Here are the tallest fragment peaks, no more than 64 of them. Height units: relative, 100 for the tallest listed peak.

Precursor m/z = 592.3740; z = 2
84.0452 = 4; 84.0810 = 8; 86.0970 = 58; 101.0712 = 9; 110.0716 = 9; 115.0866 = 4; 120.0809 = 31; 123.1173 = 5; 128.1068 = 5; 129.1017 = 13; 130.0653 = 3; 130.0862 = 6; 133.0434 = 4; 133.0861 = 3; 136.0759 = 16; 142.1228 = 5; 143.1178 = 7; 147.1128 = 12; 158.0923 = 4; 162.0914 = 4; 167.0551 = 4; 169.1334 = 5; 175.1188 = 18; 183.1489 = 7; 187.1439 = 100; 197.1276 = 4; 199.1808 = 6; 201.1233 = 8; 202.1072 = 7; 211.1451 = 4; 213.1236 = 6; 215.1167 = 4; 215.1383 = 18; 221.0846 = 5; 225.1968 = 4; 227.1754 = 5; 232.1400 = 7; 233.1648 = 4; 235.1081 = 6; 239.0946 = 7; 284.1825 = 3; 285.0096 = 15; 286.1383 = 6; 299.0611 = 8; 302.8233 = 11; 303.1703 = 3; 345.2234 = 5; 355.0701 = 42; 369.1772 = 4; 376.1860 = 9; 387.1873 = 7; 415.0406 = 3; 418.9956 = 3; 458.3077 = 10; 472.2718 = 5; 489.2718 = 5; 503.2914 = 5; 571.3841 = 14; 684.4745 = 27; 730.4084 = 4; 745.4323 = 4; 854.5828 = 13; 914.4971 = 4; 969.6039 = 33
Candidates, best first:
1. TIDGILLLIGR (very strong, 99%)
Elemental formula: C54H98N14O15
Precursor mass error: -0.1 ppm
Bond coverage: 8 of 10
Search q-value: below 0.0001
Protein match: Cullin-4A (Cul4a, Q3TCH7)
Residues whose order the peaks leave open: T1-I2
Assigned peaks:
  187.1439 a2
  86.0970 immonium L/I
  969.6039 y9
  684.4745 y6
  215.1383 b2
  175.1188 y1
  854.5828 y8
  458.3077 y4
  232.1400 y2
  387.1873 b4
  199.1808 IL-CO internal
  286.1383 IDG internal
  227.1754 IL internal
  345.2234 y3
  197.1276 b2-H2O
  158.0923 y1-NH3
  369.1772 b4-H2O

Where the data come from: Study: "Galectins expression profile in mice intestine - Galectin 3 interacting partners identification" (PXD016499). Organism of origin: Mus musculus. The sample: strain: C57BL/6; material: jejunum enterocytes. The peptides result from digestion with trypsin. The technique used to fragment the peptides was HCD.